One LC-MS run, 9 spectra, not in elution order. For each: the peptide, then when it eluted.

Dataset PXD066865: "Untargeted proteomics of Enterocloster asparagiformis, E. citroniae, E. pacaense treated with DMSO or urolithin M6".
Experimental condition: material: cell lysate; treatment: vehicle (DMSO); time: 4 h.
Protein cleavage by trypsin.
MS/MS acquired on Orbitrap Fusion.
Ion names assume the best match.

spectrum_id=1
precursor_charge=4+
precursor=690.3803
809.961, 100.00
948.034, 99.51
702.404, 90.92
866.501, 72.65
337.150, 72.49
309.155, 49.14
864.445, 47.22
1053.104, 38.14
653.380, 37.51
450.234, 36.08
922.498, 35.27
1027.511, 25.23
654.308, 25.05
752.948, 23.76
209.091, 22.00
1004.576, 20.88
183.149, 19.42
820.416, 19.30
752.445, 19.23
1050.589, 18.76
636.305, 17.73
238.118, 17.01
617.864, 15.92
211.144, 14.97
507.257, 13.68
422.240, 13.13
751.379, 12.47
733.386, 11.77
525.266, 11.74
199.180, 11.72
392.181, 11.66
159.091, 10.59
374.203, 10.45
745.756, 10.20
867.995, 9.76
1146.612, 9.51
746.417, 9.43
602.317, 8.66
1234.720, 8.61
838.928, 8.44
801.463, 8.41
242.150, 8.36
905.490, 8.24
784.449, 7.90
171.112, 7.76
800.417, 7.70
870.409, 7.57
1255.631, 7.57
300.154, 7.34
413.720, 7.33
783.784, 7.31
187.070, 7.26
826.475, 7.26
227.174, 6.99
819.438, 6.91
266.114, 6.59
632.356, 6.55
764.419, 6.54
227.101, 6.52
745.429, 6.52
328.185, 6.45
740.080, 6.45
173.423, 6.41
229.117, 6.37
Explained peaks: 171.112 = int. LG, 183.149 = int. PL-CO, 187.070 = int. GE, 209.091 = b2-H2O, 211.144 = int. PL, 227.101 = b2, 229.117 = int. LD, 242.150 = int. GAL, 266.114 = b3-H2O, 300.154 = int. LGE, 328.185 = int. LDV, 337.150 = b4-H2O, 374.203 = y6-NH3^2, 392.181 = int. YLD, 450.234 = b5-H2O, 507.257 = b6-H2O, 525.266 = b6, 602.317 = int. PLYLD, 617.864 = y11^2, 632.356 = y17^3, 636.305 = b7-H2O, 653.380 = y12^2, 654.308 = b7, 702.404 = y19^3, 745.429 = y20^3, 746.417 = y6-H2O, 752.445 = y14^2, 752.948 = y14^2 iso1, 764.419 = y6, 809.961 = y15^2, 864.445 = b9, 866.501 = y16^2, 922.498 = y8, 948.034 = y17^2, 1004.576 = y18^2, 1027.511 = b10, 1050.589 = y9, 1053.104 = y19^2, 1234.720 = y11, 1255.631 = b12
Best match: EPGALGEPLYLDVVAALKGTKFDQVK
Confidence in the match: 99%
Other candidates: none
Elution time: 144.8 minutes

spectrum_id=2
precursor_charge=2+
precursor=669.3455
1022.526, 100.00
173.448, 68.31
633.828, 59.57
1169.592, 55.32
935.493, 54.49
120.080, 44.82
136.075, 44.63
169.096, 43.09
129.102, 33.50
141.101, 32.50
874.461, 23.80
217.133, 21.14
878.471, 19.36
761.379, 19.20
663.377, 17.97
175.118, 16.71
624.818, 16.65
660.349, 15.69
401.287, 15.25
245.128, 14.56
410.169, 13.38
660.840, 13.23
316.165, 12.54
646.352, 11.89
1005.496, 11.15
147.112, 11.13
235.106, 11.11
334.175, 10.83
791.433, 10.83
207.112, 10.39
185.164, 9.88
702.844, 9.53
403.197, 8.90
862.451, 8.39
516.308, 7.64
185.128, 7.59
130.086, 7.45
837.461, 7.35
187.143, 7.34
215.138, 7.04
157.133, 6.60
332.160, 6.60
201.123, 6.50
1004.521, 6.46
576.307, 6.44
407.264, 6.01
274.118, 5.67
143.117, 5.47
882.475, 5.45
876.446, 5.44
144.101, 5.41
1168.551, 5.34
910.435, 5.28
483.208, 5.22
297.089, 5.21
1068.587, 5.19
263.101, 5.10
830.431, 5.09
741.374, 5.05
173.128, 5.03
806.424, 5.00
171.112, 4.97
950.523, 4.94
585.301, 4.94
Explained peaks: 120.080 = F immonium, 141.101 = a2, 169.096 = b2, 175.118 = y1, 207.112 = int. FS-CO, 217.133 = int. PF-CO, 235.106 = int. FS, 245.128 = int. PF, 263.101 = int. FD, 316.165 = b3, 332.160 = int. PFS, 401.287 = y3, 403.197 = b4, 516.308 = y4, 585.301 = y10^2, 624.818 = y11-H2O^2, 633.828 = y11^2, 646.352 = y5-NH3, 663.377 = y5, 791.433 = y6, 878.471 = y7, 935.493 = y8, 1004.521 = y9-H2O, 1005.496 = y9-NH3, 1022.526 = y9, 1169.592 = y10
Best match: APFSGSQFDLIR
Confidence in the match: 99%
Other candidates: none
Elution time: 107.8 minutes

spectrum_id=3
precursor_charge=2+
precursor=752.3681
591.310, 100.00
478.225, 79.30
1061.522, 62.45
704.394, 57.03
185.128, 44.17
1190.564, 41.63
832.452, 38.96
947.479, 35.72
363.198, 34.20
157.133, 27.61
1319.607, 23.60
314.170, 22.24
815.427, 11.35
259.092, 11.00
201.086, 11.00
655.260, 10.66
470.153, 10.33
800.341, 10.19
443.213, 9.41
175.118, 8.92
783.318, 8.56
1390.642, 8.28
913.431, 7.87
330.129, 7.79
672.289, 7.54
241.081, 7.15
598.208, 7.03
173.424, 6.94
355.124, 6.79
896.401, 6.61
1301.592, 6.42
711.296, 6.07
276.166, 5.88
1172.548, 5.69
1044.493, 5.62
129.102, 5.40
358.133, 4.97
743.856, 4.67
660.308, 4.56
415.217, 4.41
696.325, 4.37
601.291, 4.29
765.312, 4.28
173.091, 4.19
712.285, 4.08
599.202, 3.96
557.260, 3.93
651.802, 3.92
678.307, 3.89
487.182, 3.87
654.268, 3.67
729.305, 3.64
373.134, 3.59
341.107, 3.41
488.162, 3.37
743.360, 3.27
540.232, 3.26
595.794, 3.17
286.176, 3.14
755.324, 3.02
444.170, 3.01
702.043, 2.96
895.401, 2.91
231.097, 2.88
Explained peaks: 157.133 = a2, 173.091 = int. AE-CO, 175.118 = y1, 185.128 = b2, 201.086 = int. AE, 231.097 = int. EE-CO, 241.081 = int. EE-H2O, 259.092 = int. EE, 276.166 = y2, 286.176 = a3, 314.170 = b3, 330.129 = int. AEE, 355.124 = int. EEN-H2O, 358.133 = int. NDQ, 363.198 = y3, 373.134 = int. EEN, 415.217 = a4, 443.213 = b4, 444.170 = int. AEEN, 478.225 = y4, 487.182 = int. ENDQ, 488.162 = int. EEND, 540.232 = b5-NH3, 557.260 = b5, 591.310 = y5, 654.268 = b6-H2O, 655.260 = b6-NH3, 660.308 = y11^2, 672.289 = b6, 704.394 = y6, 743.360 = parent-H2O^2, 743.856 = parent-NH3^2, 783.318 = b7-NH3, 800.341 = b7, 815.427 = y7-NH3, 832.452 = y7, 896.401 = b8-NH3, 913.431 = b8, 947.479 = y8, 1044.493 = y9-NH3, 1061.522 = y9, 1172.548 = y10-H2O, 1190.564 = y10, 1301.592 = y11-H2O, 1319.607 = y11, 1390.642 = y12
Best match: LAEENDQIIDSTR
Confidence in the match: 99%
Other candidates: none
Elution time: 67.6 minutes

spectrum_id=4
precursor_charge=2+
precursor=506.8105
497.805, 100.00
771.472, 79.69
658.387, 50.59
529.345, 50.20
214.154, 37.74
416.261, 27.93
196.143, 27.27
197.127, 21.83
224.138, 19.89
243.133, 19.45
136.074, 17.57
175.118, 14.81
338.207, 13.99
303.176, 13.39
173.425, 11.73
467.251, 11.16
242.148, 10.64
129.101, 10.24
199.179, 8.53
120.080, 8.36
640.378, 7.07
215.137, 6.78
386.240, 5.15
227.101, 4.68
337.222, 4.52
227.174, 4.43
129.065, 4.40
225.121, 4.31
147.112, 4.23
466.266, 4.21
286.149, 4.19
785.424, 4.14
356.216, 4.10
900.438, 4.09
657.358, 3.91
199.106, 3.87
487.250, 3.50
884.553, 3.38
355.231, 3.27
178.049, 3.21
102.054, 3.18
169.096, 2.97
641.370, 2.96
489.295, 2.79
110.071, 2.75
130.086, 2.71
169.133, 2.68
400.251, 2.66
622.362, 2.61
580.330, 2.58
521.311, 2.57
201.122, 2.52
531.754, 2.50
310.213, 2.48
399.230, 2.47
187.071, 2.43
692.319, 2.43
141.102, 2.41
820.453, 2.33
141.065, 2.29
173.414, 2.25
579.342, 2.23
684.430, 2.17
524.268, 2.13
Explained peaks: 102.054 = E immonium, 175.118 = y1, 199.179 = int. IL-CO, 214.154 = a2, 215.137 = int. LE-CO, 224.138 = b2-H2O, 225.121 = b2-NH3, 227.174 = int. IL, 242.148 = b2, 243.133 = int. LE, 286.149 = y2-NH3, 303.176 = y2, 337.222 = b3-H2O, 338.207 = b3-NH3, 355.231 = b3, 356.216 = int. ILE, 386.240 = y6^2, 399.230 = y3-NH3, 416.261 = y3, 466.266 = b4-H2O, 467.251 = b4-NH3, 497.805 = parent-H2O^2, 529.345 = y4, 579.342 = b5-H2O, 580.330 = b5-NH3, 640.378 = y5-H2O, 641.370 = y5-NH3, 658.387 = y5, 771.472 = y6, 884.553 = y7
Best match: QILELLQR
Confidence in the match: 99%
Other candidates: none
Elution time: 99.1 minutes

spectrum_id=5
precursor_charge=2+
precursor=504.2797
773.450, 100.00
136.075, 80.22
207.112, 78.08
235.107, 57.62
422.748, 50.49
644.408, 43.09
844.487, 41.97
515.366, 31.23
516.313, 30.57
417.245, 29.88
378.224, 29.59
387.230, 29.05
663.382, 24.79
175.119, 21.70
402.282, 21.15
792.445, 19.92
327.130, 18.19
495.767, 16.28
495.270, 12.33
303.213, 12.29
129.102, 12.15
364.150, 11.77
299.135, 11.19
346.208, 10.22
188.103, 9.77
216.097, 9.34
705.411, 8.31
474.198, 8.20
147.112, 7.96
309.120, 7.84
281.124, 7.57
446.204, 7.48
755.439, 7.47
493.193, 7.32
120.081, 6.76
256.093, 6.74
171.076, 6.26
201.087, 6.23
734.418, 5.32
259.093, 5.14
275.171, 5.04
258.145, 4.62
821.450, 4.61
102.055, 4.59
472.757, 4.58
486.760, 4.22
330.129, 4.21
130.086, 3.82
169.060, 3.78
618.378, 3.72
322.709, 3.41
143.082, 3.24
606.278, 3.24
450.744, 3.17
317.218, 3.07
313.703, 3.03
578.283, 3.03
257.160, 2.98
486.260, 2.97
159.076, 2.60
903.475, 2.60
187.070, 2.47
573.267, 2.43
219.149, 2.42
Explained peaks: 102.055 = E immonium, 136.075 = Y immonium, 175.119 = y1, 201.087 = int. AE, 207.112 = a2, 235.107 = b2, 259.093 = int. EE, 303.213 = y2, 313.703 = y5-H2O^2, 322.709 = y5^2, 330.129 = int. AEE, 364.150 = b3, 378.224 = y6-H2O^2, 387.230 = y6^2, 402.282 = y3, 422.748 = y7^2, 493.193 = b4, 495.270 = parent-H2O^2, 495.767 = parent-NH3^2, 515.366 = y4, 578.283 = a5, 606.278 = b5, 644.408 = y5, 755.439 = y6-H2O, 773.450 = y6, 844.487 = y7
Best match: YAEELVKR
Confidence in the match: 99%
Other candidates: none
Probably mixed in: EGSAFVAAQK, 2+, precursor 504.26. Ions: 147.112 = y1, 187.070 = b2, 275.171 = y2, 346.208 = y3, 417.245 = y4, 516.313 = y5, 663.382 = y6, 734.418 = y7, 821.450 = y8
Elution time: 45.5 minutes

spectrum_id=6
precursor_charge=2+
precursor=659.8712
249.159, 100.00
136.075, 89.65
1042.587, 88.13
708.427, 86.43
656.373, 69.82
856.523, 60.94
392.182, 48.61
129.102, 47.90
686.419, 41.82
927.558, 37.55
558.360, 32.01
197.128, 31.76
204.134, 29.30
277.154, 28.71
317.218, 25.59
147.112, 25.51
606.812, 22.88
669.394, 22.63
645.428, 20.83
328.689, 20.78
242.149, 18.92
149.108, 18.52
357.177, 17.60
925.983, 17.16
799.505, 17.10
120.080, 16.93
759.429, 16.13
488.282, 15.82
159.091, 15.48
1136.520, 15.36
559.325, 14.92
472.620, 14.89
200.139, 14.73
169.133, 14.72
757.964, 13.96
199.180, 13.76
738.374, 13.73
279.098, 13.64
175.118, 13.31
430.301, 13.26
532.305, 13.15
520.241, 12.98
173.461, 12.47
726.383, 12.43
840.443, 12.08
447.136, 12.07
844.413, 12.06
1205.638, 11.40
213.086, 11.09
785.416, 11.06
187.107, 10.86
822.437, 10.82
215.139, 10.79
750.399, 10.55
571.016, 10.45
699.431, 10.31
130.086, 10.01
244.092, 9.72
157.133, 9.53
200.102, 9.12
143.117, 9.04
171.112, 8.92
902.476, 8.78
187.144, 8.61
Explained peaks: 129.102 = y1-H2O, 130.086 = y1-NH3, 136.075 = Y immonium, 143.117 = int. GI-CO, 147.112 = y1, 171.112 = int. GI, 187.107 = y2-NH3, 204.134 = y2, 242.149 = int. IQ, 244.092 = int. DAG, 249.159 = a2, 277.154 = b2, 279.098 = int. YD, 317.218 = y3, 357.177 = int. DAGI, 392.182 = b3, 430.301 = y4, 520.241 = b5, 558.360 = y6, 669.394 = y7-NH3, 686.419 = y7, 799.505 = y8, 856.523 = y9, 927.558 = y10, 1042.587 = y11
Best match: LYDAGIQGAIIGK
Confidence in the match: 99%
Other candidates: none
Elution time: 95.0 minutes

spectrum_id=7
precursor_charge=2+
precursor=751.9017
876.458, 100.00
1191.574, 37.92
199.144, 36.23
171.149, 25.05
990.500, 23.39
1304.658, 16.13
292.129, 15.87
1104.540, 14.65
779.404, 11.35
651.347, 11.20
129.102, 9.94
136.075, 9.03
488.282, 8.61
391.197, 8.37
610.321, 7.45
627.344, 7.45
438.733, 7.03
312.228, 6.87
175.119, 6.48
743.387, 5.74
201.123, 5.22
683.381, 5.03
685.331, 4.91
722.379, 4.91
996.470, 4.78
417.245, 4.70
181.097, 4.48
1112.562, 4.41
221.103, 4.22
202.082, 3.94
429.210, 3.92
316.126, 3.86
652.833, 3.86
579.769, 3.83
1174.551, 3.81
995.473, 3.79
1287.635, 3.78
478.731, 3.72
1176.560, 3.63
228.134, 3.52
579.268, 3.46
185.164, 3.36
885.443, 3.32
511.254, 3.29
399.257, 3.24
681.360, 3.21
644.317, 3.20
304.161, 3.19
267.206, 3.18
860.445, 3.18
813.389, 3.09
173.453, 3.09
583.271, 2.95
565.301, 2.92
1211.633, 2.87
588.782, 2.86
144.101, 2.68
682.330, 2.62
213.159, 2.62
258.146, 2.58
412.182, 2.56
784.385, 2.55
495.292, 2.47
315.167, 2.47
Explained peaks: 136.075 = Y immonium, 171.149 = a2, 175.119 = y1, 185.164 = int. VI-CO, 199.144 = b2, 201.123 = int. IS, 202.082 = int. SN, 213.159 = int. VI, 292.129 = int. GAY, 304.161 = y2, 312.228 = b3, 315.167 = int. ISN, 316.126 = int. SNN, 399.257 = b4, 417.245 = y3, 429.210 = int. ISNN, 438.733 = y8^2, 488.282 = y4, 495.292 = b5-H2O, 610.321 = b6-NH3, 627.344 = b6, 644.317 = y12-NH3^2, 651.347 = y5, 652.833 = y12^2, 722.379 = y6, 743.387 = parent-NH3^2, 779.404 = y7, 876.458 = y8, 990.500 = y9, 1104.540 = y10, 1174.551 = y11-NH3, 1191.574 = y11, 1287.635 = y12-NH3, 1304.658 = y12
Best match: VVISNNPGAYALER
Confidence in the match: 99%
Other candidates: none
Elution time: 85.5 minutes

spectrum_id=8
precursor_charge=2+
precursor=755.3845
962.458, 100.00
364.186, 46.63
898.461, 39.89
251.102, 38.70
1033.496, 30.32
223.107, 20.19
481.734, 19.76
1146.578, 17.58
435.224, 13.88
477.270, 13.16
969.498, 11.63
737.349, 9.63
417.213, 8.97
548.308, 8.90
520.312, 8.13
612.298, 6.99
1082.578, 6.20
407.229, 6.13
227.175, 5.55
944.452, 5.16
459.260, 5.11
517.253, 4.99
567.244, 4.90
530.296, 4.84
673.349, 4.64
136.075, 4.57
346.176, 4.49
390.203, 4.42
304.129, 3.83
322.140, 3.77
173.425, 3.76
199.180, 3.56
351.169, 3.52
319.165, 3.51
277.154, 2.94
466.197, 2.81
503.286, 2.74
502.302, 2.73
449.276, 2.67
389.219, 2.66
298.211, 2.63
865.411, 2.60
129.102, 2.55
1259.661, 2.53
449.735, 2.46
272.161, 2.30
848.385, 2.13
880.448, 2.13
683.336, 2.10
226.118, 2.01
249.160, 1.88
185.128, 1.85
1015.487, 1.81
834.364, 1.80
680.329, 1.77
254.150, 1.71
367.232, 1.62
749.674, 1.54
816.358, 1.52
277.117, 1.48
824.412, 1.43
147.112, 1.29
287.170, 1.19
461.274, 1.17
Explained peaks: 129.102 = y1-H2O, 136.075 = Y immonium, 147.112 = y1, 185.128 = int. LA, 199.180 = int. IL-CO, 223.107 = a2, 226.118 = int. PQ, 227.175 = int. IL, 249.160 = int. YI-CO, 251.102 = b2, 254.150 = int. GLT-H2O, 272.161 = int. GLT, 277.154 = int. YI, 287.170 = y3-CH4SO, 298.211 = int. ILA, 346.176 = b3-H2O, 351.169 = y3, 364.186 = b3, 449.276 = a4, 449.735 = y9-CH4SO^2, 459.260 = b4-H2O, 461.274 = int. YILA, 466.197 = y4, 477.270 = b4, 481.734 = y9^2, 517.253 = y10^2, 520.312 = a5, 530.296 = b5-H2O, 548.308 = b5, 567.244 = y5, 612.298 = int. PQGLTD, 673.349 = y7-CH4SO, 680.329 = y6, 737.349 = y7, 848.385 = y8-NH3, 865.411 = y8, 898.461 = y9-CH4SO, 944.452 = y9-H2O, 962.458 = y9, 969.498 = y10-CH4SO, 1015.487 = y10-H2O, 1033.496 = y10, 1082.578 = y11-CH4SO, 1146.578 = y11, 1259.661 = y12
Best match: SYILAPQGLTDGM[Oxidation]K
Confidence in the match: 99%
Other candidates: none
Elution time: 92.5 minutes

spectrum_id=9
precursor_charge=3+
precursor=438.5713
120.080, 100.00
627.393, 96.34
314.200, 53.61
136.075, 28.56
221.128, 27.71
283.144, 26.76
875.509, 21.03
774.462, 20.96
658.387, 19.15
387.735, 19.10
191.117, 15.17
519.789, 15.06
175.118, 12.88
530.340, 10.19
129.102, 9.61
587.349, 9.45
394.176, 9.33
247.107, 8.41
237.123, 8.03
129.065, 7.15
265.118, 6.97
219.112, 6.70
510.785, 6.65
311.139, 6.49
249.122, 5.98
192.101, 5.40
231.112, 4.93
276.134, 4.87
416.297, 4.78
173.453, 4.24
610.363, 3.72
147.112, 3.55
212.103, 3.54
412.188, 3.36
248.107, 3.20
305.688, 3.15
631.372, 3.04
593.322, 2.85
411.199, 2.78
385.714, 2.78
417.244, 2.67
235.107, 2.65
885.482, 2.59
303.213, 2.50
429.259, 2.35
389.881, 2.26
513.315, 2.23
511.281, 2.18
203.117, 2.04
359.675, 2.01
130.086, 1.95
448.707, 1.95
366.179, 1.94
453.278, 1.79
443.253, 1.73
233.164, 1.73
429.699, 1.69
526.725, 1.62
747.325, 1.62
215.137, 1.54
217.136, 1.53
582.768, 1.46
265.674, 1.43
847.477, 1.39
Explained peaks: 120.080 = F immonium, 129.065 = b2, 136.075 = Y immonium, 175.118 = y1, 191.117 = int. AF-CO, 212.103 = int. PN, 219.112 = int. AF, 221.128 = int. TF-CO, 231.112 = int. TF-H2O, 237.123 = int. YT-CO, 247.107 = int. YT-H2O, 249.122 = int. TF, 265.118 = int. YT, 265.674 = y4^2, 276.134 = b3, 283.144 = int. FY-CO, 303.213 = y2, 305.688 = y5-NH3^2, 311.139 = int. FY, 314.200 = y5^2, 387.735 = y6^2, 394.176 = int. FYT-H2O, 412.188 = int. FYT, 416.297 = y3, 453.278 = int. PNIK, 510.785 = y8-H2O^2, 511.281 = y8-NH3^2, 513.315 = y4-NH3, 519.789 = y8^2, 530.340 = y4, 593.322 = y9^2, 610.363 = y5-NH3, 627.393 = y5, 774.462 = y6, 875.509 = y7
Best match: GAFYTFPNIKR
Confidence in the match: 99%
Other candidates: none
Elution time: 88.2 minutes